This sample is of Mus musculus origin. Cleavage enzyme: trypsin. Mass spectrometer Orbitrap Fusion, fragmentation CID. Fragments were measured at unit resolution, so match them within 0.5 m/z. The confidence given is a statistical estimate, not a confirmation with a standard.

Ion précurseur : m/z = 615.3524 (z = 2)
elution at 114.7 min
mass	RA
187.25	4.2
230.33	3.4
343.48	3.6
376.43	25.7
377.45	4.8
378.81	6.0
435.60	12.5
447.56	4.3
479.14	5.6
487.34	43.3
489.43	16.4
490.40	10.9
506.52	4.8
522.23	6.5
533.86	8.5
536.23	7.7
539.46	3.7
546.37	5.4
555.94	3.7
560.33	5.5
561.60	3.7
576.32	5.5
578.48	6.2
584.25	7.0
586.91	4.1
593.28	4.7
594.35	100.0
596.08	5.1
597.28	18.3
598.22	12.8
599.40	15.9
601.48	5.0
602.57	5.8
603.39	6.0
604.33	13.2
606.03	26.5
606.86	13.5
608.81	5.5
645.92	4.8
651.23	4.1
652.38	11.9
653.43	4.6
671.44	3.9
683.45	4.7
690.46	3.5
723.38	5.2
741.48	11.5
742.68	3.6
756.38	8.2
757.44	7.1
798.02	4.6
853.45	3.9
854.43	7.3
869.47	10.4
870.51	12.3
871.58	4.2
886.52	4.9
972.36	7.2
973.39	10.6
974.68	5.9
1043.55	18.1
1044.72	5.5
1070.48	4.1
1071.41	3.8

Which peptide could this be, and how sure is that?
SYVDLYLK(tmt) (0.90)

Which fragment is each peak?
y1 = 376.43, y1 13C = 377.45, y2 = 489.43, b5-H2O = 560.33, b5 = 578.48, y3 = 652.38, y3 13C = 653.43, b6-H2O = 723.38, b6 = 741.48, b6 13C = 742.68, b7 = 854.43